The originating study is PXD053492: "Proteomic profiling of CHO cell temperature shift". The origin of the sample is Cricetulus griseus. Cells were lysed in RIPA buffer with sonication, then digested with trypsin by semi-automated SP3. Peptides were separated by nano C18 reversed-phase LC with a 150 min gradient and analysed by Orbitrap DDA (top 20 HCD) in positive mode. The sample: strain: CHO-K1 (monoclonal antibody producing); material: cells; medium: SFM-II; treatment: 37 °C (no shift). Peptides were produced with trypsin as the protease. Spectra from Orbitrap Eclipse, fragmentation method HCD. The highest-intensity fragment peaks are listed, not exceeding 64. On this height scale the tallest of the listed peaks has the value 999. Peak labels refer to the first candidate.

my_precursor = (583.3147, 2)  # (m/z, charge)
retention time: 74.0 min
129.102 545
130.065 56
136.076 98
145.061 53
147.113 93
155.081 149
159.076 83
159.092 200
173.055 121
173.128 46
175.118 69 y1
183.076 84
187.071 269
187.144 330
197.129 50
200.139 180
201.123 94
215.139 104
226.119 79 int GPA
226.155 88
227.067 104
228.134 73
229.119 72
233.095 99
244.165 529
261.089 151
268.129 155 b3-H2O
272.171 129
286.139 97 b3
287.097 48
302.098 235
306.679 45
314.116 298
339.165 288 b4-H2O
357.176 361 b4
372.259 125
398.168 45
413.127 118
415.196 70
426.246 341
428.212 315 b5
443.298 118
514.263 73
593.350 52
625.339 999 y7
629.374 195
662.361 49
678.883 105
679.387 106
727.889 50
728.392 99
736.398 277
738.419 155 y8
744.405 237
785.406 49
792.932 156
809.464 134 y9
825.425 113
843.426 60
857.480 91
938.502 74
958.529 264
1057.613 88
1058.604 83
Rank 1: [+42.0106]-AATAALPGPAAGR
Confidence in the match: 0.90
Elemental formula: C50H84N16O16 | Monoisotopic mass: 1164.6251 Da | Explained intensity: 26% | Cleavages seen: 5 of 12 | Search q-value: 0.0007 | Order taken from the database: A1-T3, P7-G12